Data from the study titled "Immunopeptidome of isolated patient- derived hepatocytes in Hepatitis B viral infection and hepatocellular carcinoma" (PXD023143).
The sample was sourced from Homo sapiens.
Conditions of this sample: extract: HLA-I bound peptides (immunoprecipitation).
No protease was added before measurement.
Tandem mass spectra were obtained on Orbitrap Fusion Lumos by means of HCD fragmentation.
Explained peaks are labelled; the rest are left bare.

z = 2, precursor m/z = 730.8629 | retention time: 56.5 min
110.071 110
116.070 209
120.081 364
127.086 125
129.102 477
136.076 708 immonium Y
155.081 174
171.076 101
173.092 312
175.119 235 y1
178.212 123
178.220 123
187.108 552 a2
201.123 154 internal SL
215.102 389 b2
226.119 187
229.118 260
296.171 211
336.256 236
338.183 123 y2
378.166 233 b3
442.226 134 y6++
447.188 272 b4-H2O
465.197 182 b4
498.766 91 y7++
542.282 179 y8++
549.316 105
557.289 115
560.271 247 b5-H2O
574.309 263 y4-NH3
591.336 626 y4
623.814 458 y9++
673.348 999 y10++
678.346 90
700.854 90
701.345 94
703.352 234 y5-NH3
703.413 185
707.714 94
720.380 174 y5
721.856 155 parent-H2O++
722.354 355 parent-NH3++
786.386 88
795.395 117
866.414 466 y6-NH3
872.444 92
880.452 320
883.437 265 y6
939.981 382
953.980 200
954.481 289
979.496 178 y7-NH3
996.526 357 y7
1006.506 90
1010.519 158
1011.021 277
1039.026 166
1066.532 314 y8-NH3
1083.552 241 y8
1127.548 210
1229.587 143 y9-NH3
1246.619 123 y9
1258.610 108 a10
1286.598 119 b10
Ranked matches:
#1 DVYSLYEPRYR 99%
Mods: none; Formula: C67H97N17O20; Calculated mass: 1459.7096 Da; Bond coverage: 9 of 10; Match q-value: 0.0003; Protein match: Protein transport protein Sec16A (SEC16A, O15027); Measured neutral mass: 1459.711 Da; Residues the ladder does not order: P8-R9